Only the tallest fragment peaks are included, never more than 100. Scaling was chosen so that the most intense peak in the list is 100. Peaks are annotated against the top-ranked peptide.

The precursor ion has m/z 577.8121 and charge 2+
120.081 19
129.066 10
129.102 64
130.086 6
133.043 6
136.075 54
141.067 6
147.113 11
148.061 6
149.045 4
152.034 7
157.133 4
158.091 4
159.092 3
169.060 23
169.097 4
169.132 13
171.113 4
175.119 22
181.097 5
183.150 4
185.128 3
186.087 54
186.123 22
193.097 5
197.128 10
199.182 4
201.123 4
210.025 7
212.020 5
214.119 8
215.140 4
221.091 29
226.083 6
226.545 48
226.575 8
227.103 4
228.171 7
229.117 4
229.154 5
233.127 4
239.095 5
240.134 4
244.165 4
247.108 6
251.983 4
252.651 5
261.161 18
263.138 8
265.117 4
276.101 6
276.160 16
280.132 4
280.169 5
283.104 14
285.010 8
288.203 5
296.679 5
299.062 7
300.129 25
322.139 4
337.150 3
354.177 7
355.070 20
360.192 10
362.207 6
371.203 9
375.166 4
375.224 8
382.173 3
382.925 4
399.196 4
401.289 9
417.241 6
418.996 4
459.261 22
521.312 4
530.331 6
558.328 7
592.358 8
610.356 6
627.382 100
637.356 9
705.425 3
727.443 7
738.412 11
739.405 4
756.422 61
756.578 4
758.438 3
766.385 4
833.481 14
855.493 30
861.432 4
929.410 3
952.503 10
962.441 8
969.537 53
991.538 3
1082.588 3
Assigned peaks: y1 at 175.12; y2 at 288.20; y3 at 401.29; y4 at 530.33; y5 at 627.38; y6 at 756.42; y7 at 855.49; y8 at 969.54; b2 at 186.09; b3 at 300.13; b4 at 399.20; y5-NH3 at 610.36; y6-H2O at 738.41; y6-NH3 at 739.41; y8-NH3 at 952.50; b2-NH3 at 169.06; b3-NH3 at 283.10; b4-NH3 at 382.17; a2 at 158.09; a4 at 371.20
Likeliest peptide: GQNVEPELLR
Confidence: very high, 99%
Mods: none
Formula: C49H83N15O17
Theoretical neutral mass: 1153.6091 Da
Matched intensity: 39%
Bond coverage: 8 of 9
From protein: Uncharacterized protein (Ferpe_0022, H9U9J2)
Protein positions: 784-793
Measured neutral mass: 1153.610 Da

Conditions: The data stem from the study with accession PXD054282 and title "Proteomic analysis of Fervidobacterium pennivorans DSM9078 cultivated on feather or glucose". The sample comes from Fervidobacterium pennivorans DSM 9078. Sample details: strain: DSM 9078; genome: CP003260. Protein digestion was performed with trypsin. Source instrument: Orbitrap Exploris 480.